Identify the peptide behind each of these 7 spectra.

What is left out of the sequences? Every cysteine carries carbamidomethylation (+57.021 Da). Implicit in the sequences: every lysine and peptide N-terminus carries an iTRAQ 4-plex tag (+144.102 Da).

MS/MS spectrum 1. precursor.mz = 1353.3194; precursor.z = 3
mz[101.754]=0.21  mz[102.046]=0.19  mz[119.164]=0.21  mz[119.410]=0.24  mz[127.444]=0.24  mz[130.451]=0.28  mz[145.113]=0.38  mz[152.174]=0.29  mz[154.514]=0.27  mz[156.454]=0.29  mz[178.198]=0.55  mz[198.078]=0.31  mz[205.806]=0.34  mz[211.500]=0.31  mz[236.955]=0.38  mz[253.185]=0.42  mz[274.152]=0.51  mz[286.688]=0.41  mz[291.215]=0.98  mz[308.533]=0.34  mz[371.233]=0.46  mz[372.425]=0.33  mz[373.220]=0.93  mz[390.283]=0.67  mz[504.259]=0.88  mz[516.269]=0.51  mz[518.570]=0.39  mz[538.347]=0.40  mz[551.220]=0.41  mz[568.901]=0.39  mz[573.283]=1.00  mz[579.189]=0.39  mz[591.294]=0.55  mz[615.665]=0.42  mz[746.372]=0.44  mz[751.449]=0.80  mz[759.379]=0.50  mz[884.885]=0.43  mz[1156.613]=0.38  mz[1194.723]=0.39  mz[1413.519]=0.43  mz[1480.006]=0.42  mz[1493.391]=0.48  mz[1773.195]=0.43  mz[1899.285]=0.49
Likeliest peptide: EVMSVSYASTNLEWLHGCPPPYHTFEEPTYVK via the M+1 peak 90%
Annotated peaks: 291.215: y1+ | 390.283: y2+ | 751.449: y5+ | 274.152: b1+ | 373.220: b2+ | 504.259: b3+ | 591.294: b4+ | 573.283: b4-H2O+ | 759.379: b6-H2O+

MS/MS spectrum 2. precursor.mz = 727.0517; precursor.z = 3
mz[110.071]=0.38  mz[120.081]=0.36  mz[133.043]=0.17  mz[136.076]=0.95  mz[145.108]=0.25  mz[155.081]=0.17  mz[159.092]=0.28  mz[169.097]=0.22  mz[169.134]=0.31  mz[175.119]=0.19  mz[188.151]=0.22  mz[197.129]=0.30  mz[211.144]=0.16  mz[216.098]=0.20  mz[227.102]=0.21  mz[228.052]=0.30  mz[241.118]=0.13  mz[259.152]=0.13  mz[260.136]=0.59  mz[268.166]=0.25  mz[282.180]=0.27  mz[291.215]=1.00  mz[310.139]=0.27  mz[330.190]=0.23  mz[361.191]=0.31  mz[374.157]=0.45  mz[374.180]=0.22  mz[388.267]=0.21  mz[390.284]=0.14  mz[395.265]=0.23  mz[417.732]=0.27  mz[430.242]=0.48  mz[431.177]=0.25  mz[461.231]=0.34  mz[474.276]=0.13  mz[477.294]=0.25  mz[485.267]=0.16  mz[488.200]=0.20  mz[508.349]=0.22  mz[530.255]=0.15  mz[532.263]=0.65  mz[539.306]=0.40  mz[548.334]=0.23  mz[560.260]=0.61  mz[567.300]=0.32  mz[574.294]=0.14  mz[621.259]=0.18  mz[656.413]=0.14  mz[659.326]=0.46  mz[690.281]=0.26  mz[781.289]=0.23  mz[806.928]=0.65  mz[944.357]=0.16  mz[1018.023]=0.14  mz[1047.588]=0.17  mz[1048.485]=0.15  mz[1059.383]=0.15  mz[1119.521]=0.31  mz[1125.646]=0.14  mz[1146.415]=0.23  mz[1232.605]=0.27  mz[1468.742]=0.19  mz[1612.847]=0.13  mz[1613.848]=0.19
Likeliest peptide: DLGHPGLLLAYGEEAWK with a sodium ion in place of a proton (+21.982 Da); the site is not settled 90%
Source protein: Ciliary microtubule inner protein 2A (Cimip2a, Q9D4K5)
Annotated peaks: 291.215: y1+ | 477.294: y2+ | 548.334: y3+ | 1048.485: y7+ | 1119.521: y8+ | 560.260: y8++ | 1232.605: y9+ | 1612.847: y13+ | 806.928: y13++ | 260.136: b1+ | 430.242: b3+ | 567.300: b4+ | 361.191: b6++ | 417.732: b7++ | 474.276: b8++ | 539.306: a4+ | 155.081: int PG | 268.166: int PGL | 110.071: immonium H | 136.076: immonium Y | 159.092: immonium W | 145.108: intact tag | 1613.848: y13+ M+1

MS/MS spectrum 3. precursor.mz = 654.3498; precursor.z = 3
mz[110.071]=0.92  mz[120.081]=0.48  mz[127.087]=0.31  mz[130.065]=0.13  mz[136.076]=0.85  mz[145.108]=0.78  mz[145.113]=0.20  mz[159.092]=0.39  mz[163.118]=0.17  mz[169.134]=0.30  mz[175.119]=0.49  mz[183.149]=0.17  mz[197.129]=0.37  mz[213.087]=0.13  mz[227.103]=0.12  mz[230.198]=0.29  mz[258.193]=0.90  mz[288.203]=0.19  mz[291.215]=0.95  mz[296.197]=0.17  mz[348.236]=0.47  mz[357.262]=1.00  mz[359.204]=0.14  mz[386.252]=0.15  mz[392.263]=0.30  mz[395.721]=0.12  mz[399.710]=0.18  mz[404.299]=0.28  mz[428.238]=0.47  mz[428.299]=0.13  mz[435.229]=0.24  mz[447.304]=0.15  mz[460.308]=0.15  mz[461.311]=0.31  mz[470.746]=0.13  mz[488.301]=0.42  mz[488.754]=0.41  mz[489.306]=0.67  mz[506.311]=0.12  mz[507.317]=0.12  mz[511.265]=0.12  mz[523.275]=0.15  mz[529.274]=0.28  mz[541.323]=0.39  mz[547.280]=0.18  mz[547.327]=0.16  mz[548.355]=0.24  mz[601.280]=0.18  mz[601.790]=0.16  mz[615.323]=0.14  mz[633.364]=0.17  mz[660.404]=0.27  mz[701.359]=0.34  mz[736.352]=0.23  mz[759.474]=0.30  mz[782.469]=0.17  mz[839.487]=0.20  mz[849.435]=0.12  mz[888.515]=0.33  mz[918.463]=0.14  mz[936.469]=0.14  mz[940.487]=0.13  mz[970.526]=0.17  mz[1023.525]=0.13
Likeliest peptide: YGWQGLSHEVIASTLR 99%
Source protein: Alpha-N-acetylgalactosaminide alpha-2,6-sialyltransferase 2 (St6galnac2, P70277)
Annotated peaks: 175.119: y1+ | 288.203: y2+ | 660.404: y6+ | 759.474: y7+ | 888.515: y8+ | 736.352: b5+ | 849.435: b6+ | 936.469: b7+ | 601.790: b9++ | 918.463: b7-H2O+ | 523.275: a3+ | 110.071: immonium H | 136.076: immonium Y | 159.092: immonium W | 145.108: intact tag

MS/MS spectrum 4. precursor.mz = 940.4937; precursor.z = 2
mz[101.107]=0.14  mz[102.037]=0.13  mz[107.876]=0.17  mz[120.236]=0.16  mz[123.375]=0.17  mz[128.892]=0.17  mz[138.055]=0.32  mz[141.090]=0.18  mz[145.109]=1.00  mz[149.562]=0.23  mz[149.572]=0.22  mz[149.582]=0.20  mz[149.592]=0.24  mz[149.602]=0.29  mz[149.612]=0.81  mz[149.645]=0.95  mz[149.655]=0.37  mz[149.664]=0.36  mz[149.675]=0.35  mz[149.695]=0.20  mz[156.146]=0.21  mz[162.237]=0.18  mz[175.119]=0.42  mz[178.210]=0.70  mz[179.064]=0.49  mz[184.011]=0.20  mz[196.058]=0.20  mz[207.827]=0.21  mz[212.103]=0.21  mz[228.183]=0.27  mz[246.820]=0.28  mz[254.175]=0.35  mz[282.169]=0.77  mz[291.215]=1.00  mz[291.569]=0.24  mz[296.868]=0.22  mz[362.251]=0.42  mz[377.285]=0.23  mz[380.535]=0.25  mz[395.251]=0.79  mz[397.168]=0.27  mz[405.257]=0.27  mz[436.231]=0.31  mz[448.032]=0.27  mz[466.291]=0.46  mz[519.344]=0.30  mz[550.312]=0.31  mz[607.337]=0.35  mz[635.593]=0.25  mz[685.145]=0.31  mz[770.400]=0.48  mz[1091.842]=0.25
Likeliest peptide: HLAPGGTMVTYGGMAK via the M+1 peak 99%
Source protein: Enoyl-[acyl-carrier-protein] reductase, mitochondrial (Mecr, Q9DCS3)
Annotated peaks: 291.215: y1+ | 362.251: y2+ | 550.312: y4+ | 607.337: y5+ | 770.400: y6+ | 282.169: b1+ | 395.251: b2+ | 466.291: b3+ | 254.175: a1+ | 212.103: int PGG | 145.109: intact tag

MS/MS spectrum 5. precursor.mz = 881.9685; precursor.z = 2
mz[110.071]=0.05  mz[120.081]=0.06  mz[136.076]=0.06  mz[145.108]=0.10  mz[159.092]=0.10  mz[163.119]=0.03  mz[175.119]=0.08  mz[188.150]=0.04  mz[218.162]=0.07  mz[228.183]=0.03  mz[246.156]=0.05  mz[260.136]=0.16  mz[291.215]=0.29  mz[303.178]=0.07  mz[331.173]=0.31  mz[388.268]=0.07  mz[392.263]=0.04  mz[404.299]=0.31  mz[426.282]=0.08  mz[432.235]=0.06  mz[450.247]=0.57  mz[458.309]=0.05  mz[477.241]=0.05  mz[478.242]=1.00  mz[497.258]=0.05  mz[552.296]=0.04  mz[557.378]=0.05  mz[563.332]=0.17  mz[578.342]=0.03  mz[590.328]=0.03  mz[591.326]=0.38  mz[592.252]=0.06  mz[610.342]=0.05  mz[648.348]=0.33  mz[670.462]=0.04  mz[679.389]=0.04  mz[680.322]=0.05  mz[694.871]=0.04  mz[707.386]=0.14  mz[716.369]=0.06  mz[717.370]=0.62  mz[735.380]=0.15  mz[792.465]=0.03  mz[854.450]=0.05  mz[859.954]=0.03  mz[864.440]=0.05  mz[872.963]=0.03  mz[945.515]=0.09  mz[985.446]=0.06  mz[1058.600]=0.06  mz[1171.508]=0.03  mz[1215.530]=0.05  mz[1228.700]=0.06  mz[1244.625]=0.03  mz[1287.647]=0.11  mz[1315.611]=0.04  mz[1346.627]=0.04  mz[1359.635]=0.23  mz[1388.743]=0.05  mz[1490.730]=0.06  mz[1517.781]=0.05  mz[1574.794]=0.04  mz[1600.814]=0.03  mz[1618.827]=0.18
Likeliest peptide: TECGLLGFVTDLK, carrying a sodium ion in place of a proton (+21.982 Da) at an undetermined site 90%
Source protein: Plasma membrane calcium-transporting ATPase 4 (Atp2b4, Q6Q477)
Annotated peaks: 291.215: y1+ | 404.299: y2+ | 945.515: y7+ | 1058.600: y8+ | 1228.700: y10+ | 1388.743: y11+ | 694.871: y11++ | 1517.781: y12+ | 246.156: b1+ | 592.252: b4+ | 1359.635: b11+ | 218.162: a1+ | 872.963: p-H2O++ | 120.081: immonium F | 145.108: intact tag

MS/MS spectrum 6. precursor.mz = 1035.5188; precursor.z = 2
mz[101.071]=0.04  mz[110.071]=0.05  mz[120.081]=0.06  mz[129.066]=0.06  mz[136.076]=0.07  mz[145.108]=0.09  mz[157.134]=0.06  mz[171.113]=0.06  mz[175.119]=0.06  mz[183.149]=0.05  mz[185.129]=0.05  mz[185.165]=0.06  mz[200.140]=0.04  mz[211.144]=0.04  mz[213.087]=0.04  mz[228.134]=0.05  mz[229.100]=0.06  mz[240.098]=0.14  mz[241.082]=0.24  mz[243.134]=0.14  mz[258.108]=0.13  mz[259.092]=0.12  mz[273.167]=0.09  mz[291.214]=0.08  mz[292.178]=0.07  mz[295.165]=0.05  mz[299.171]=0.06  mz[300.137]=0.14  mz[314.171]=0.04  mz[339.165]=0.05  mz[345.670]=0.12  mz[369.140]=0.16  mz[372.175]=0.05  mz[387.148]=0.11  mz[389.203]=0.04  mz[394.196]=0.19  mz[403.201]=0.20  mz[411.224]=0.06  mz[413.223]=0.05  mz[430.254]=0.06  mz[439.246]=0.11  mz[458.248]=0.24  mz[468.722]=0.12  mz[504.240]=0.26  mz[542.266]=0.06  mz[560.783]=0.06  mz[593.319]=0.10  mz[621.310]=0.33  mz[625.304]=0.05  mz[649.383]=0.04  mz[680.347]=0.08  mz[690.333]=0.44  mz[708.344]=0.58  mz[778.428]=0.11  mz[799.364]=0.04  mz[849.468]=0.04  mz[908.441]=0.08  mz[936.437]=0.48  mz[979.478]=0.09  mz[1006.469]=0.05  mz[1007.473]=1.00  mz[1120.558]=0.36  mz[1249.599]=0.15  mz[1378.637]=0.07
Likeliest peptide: QGQYSPMAIEEQVAVIY 99%
Source protein: ATP synthase F(1) complex subunit alpha, mitochondrial (Atp5f1a, Q03265)
Annotated peaks: 295.165: y2+ | 273.167: b1+ | 458.248: b3+ | 621.310: b4+ | 708.344: b5+ | 936.437: b7+ | 1007.473: b8+ | 1120.558: b9+ | 1249.599: b10+ | 1378.637: b11+ | 690.333: b5-H2O+ | 430.254: a3+ | 593.319: a4+ | 680.347: a5+ | 908.441: a7+ | 979.478: a8+ | 157.134: int AI-CO | 171.113: int VA | 185.129: int AI | 200.140: int QV-CO | 228.134: int QV | 229.100: int PM | 240.098: int EQ-H2O | 241.082: int EE-H2O | 243.134: int IE | 258.108: int EQ | 259.092: int EE | 299.171: int QVA | 300.137: int PMA | 314.171: int AIE | 369.140: int EEQ-H2O | 372.175: int IEE | 387.148: int EEQ | 413.223: int PMAI | 542.266: int PMAIE | 101.071: immonium Q | 136.076: immonium Y | 145.108: intact tag

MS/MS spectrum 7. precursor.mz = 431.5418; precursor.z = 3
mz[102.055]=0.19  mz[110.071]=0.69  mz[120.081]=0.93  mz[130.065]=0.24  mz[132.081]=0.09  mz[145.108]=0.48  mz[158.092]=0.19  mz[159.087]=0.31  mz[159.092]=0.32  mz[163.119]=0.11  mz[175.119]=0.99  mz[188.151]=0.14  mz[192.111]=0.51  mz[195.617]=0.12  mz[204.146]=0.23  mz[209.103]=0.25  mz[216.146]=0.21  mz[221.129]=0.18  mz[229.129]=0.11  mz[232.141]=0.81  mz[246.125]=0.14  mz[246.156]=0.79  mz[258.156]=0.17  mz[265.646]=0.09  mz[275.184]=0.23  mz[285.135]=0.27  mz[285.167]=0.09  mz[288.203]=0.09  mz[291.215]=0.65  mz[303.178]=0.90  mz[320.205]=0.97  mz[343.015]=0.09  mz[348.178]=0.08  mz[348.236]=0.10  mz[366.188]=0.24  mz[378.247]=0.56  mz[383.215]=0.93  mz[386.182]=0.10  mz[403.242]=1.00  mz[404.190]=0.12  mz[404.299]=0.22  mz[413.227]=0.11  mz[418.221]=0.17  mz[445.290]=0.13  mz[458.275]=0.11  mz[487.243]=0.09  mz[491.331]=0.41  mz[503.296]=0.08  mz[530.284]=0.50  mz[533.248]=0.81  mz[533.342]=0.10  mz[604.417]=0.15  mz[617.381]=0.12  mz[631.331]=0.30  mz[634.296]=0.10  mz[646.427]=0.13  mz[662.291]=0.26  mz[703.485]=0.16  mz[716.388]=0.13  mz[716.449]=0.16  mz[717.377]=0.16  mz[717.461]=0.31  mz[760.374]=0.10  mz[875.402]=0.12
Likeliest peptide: SWN[Deamidated]ETFHAR 99%
Source protein: ATP synthase peripheral stalk subunit d, mitochondrial (Atp5pd, Q9DCX2)
Annotated peaks: 175.119: y1+ | 246.156: y2+ | 383.215: y3+ | 192.111: y3++ | 530.284: y4+ | 265.646: y4++ | 631.331: y5+ | 760.374: y6+ | 875.402: y7+ | 232.141: b1+ | 418.221: b2+ | 533.248: b3+ | 662.291: b4+ | 158.092: y1-NH3+ | 229.129: y2-NH3+ | 366.188: y3-NH3+ | 204.146: a1+ | 634.296: a4+ | 209.103: int HA | 285.135: int FH | 386.182: int TFH | 102.055: immonium E | 110.071: immonium H | 120.081: immonium F | 159.092: immonium W | 145.108: intact tag

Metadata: In terms of species, the sample is from Mus musculus. Conditions of this sample: material: sperm; itraq mix: Cmtm4 knockout and wild type. The proteins had been digested by trypsin. Data were collected on Q Exactive.